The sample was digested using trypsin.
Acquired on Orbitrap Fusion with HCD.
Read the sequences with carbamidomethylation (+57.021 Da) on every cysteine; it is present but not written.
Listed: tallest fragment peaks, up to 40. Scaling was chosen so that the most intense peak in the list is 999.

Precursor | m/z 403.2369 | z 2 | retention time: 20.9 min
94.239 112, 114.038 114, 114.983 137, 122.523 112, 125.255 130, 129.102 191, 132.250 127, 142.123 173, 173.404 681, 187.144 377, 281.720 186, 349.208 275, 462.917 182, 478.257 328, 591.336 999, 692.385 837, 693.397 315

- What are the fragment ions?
  y3	349.21
y4	478.26
y5	591.34
y6	692.39
y1-H2O	129.10
a2	187.14

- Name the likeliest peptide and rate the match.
  LTIETTK - near certain

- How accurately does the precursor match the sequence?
  Calc. m/z 403.2369, error 0.0 ppm.

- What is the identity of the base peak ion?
  Peak m/z 591.336 -> y5: the last 5 residues (IETTK), charge 1+.

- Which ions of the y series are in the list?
  y3, y4, y5 and y6.